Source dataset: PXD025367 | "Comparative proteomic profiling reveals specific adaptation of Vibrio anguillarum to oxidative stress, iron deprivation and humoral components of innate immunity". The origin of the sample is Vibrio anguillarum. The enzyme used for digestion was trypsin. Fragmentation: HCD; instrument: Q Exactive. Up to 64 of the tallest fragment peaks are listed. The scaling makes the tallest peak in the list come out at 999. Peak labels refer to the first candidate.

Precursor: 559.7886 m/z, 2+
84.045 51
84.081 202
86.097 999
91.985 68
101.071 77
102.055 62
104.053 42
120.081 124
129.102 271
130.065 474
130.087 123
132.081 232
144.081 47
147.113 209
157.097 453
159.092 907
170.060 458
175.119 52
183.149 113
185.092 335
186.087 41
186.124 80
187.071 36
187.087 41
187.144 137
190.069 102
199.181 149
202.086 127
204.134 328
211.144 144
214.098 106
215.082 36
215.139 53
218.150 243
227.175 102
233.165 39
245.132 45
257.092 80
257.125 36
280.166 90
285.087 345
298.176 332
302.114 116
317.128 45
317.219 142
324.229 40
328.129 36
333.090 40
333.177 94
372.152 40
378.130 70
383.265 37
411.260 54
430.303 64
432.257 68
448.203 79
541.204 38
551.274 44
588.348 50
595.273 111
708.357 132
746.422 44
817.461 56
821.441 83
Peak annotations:
147.113	y_1
204.134	y_2
317.219	y_3
430.303	y_4
746.422	y_7
817.461	y_8
302.114	b_2
129.102	y_1-H2O
130.087	y_1-NH3
186.124	y_2-H2O
541.204	b_5-NH3
551.274	prec-NH3 2+
257.125	int. AGQ
317.128	int. GQM
372.152	int. DAGQ
84.045	immonium Q-NH3
84.081	immonium K-NH3
86.097	immonium L/I
101.071	immonium Q
104.053	immonium M
159.092	immonium W
Peptide matches:
- WDAGQMLLGK: 99%
PTMs: none | Formula: C50H79N13O14S | Precursor mass error: +3.2 ppm | Backbone bonds with an ion: 6 of 9 | Protein: Aminopeptidase N (EAY07_11180, A0AAW4AYD5)
Likely also present: SPLIIFDDAK/2 at m/z 559.81, with b_2 185.092, y_2 218.150, b_3 298.176, y_3 333.177, b_4 411.260, y_4 448.203, y_5 595.273, y_6 708.357, y_7 821.441